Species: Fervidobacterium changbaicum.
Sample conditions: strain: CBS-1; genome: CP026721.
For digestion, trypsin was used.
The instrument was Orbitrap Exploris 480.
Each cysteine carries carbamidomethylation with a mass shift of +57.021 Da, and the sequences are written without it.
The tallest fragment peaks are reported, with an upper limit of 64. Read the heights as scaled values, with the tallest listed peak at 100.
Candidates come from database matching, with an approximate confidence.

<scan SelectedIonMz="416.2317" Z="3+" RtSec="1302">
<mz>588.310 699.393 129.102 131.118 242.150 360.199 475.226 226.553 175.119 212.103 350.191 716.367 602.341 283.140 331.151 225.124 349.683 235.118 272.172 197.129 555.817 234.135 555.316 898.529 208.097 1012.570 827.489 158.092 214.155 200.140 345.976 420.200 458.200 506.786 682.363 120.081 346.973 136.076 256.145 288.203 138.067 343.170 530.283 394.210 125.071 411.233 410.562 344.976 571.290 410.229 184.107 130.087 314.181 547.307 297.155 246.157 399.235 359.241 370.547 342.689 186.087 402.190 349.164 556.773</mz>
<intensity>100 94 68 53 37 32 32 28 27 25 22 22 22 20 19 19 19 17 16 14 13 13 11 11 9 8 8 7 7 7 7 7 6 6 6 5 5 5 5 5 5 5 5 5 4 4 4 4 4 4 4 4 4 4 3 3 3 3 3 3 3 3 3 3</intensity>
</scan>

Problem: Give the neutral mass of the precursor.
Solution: Taking the proton mass 1.00728 off the m/z and then multiplying by 3 gives 1245.673 Da.

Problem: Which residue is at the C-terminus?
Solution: That is arginine (R).

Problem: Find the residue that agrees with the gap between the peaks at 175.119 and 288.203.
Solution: Delta = 113.084; match: leucine or isoleucine (L/I) (residue mass 113.084).

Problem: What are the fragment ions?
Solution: 175.119 = y1, 288.203 = y2, 602.341 = y4, 699.393 = y5, 827.489 = y6, 898.529 = y7, 1012.570 = y8, 506.786 = y8^2+, 555.316 = y9^2+, 370.547 = y9^3+, 235.118 = b2, 349.164 = b3, 420.200 = b4, 158.092 = y1-NH3, 399.235 = y3-NH3, 682.363 = y5-NH3, 331.151 = b3-H2O, 402.190 = b4-H2O, 530.283 = b5-H2O, 410.229 = precursor-H2O^3+, 410.562 = precursor-NH3^3+, 283.140 = int. PNA, 314.181 = int. NAK, 411.233 = int. PNAK, 555.817 = y9^2+ isotope

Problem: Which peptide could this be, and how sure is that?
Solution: {"HPNAKPWQIR": 0.99}